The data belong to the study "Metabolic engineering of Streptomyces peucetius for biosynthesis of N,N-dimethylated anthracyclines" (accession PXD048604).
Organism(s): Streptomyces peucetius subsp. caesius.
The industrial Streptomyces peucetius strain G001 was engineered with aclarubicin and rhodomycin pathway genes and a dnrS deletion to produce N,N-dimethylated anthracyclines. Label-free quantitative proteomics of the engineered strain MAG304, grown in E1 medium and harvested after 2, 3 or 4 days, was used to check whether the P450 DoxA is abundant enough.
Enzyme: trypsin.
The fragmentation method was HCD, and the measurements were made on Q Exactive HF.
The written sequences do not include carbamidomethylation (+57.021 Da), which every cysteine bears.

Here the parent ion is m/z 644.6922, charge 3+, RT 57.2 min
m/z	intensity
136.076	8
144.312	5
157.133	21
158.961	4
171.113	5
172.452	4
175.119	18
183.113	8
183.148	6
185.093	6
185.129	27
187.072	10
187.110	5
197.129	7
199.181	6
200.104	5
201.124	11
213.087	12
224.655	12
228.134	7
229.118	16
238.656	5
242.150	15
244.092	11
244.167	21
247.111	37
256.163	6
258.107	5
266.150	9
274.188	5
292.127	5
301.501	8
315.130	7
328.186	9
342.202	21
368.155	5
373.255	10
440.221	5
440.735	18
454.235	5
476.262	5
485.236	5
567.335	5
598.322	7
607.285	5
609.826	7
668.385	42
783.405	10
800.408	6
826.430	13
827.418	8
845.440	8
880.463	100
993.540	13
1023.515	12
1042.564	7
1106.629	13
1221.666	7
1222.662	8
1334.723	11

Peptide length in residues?
19 residues.

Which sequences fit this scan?
LAGEGAVLDLLPDTGHVVR (prob. 0.99)

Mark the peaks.
175.119 y(1), 274.188 y(2), 373.255 y(3), 567.335 y(5), 668.385 y(6), 783.405 y(7), 880.463 y(8), 440.735 y(8)++, 993.540 y(9), 1106.629 y(10), 1221.666 y(11), 1334.723 y(12), 185.129 b(2), 242.150 b(3), 598.322 b(7), 826.430 b(9), 157.133 a(2), 171.113 int. AV, 185.093 int. PD-CO, 187.072 int. GE, 201.124 int. LD-CO, 213.087 int. PD, 228.134 int. GAV, 229.118 int. LD, 244.092 int. GEG, 258.107 int. AGE, 315.130 int. AGEG, 328.186 int. VLD, 342.202 int. LDL, 607.285 int. PDTGHV, 1222.662 y(11) M+1

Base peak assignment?
The peak at m/z 880.463 is assigned to y(8), which represents the last 8 residues (PDTGHVVR), charge 1+.